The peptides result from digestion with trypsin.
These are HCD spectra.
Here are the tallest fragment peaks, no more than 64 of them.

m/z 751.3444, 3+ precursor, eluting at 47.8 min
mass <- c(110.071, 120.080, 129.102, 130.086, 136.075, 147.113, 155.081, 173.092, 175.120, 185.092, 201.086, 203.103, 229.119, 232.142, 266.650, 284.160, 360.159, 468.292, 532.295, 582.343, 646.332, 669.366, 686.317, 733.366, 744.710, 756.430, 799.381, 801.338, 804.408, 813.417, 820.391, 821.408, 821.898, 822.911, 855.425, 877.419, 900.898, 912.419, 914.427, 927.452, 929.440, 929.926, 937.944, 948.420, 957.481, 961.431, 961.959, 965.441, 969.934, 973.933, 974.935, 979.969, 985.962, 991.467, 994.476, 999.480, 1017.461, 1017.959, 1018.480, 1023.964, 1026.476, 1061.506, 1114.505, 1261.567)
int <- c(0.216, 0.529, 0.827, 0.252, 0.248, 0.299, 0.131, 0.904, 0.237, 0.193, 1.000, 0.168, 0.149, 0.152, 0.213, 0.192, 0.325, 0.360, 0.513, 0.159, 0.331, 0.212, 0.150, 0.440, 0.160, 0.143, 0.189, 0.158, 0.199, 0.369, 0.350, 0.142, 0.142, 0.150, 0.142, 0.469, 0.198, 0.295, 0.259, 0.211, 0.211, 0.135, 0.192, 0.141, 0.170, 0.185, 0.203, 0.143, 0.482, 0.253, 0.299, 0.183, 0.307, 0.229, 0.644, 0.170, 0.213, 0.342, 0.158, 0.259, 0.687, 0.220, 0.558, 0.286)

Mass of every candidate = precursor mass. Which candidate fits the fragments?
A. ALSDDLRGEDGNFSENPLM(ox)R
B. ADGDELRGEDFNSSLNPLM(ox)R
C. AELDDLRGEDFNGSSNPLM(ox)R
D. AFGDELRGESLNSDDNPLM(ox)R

The answer is C. Matching b and y ions: 5 for A, 4 for B, 16 for C and 5 for D.

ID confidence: 0.99
Fragment annotation:
imm F: 120.080
a2: 173.092
y1: 175.120
b2: 201.086
internal LD: 229.119
y4++: 266.650
y4-CH4SO: 468.292
y4: 532.295
y5: 646.332
y6-CH4SO: 669.366
y6: 733.366
b7: 813.417
y7: 820.391
y8: 877.419
b17-NH3++: 900.898
y16++: 912.419
y17-NH3++: 961.431
y17++: 969.934
y9: 991.467
y18-CH4SO++: 994.476
b9: 999.480
y18-H2O++: 1017.461
y18-NH3++: 1017.959
y18++: 1026.476
b10: 1114.505
b11: 1261.567